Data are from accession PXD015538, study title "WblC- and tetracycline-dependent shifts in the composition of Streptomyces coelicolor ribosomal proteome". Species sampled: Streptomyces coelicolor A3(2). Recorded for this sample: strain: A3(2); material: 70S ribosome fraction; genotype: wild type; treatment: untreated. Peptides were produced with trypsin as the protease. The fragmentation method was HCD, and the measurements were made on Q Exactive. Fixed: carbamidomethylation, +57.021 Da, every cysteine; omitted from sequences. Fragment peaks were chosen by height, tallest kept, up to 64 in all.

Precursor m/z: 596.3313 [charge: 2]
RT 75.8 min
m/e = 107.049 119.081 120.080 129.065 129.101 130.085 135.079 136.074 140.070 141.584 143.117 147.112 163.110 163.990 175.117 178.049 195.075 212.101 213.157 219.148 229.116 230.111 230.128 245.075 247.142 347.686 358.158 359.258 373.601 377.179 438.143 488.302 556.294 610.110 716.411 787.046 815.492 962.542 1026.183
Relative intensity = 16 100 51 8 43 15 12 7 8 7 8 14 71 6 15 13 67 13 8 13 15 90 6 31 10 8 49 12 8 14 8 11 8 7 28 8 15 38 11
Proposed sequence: TQFVLDELVK
Probability correct: 99%
Could also be: none
PTMs: none; Elemental formula: C55H90N12O17; Calculated mass: 1190.6547 Da; Precursor mass error: -5.6 ppm; Matched intensity: 45%; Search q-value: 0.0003; Source protein: Trigger factor (tig, Q9F314); Protein positions: 354-363; Taxon: Streptomyces coelicolor; Neutral mass: 1190.648 Da; Residues whose order the peaks leave open: T1-Q2, L5-D6, L8-V9
Fragment matches:
  120.080 imm. F
  129.101 y1-H2O
  130.085 y1-NH3
  147.112 y1
  212.101 b2-H2O
  230.111 b2
  358.158 LDE internal
  359.258 y3
  377.179 b3
  488.302 y4
  716.411 y6
  815.492 y7
  962.542 y8